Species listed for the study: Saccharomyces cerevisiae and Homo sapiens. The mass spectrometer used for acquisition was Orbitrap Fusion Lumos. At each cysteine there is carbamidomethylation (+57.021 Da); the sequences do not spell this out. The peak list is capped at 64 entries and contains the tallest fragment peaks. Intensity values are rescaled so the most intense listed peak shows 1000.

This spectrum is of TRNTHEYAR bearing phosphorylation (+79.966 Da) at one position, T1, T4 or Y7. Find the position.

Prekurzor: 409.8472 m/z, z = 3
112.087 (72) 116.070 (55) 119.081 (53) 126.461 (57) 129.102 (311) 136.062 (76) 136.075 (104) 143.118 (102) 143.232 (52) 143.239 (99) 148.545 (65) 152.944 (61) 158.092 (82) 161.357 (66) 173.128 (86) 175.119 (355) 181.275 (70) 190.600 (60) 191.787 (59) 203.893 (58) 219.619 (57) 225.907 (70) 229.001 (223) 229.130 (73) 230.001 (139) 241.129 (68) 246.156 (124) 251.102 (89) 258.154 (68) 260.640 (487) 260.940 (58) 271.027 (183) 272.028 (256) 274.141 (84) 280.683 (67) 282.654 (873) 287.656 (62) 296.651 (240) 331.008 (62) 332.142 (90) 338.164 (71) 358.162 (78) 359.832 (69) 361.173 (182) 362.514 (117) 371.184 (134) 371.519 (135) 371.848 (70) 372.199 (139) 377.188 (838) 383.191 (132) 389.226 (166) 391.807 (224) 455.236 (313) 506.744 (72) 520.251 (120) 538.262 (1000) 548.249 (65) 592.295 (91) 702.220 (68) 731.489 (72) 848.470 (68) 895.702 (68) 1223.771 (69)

The signal assigned to b2+ at 258.154 and b3+ at 372.199 is compatible with T4 and not with T1. Compatible with y5++ at 338.164 and y4+ at 538.262: T4. Not compatible: Y7. Result: site T4, TRNT(+79.97)HEYAR.

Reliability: 99%
Ions assigned: immonium R-NH3 = 112.087; immonium Y = 136.075; y1-NH3+ = 158.092; y1+ = 175.119; y2-NH3+ = 229.130; b2-NH3+ = 241.129; y2+ = 246.156; b2+ = 258.154; b5-H3PO4++ = 296.651; y5++ = 338.164; b6-H3PO4++ = 361.173; b3+ = 372.199; p-H3PO4+++ = 377.188; b4-H3PO4+ = 455.236; y4-H2O+ = 520.251; y4+ = 538.262; b5-H3PO4+ = 592.295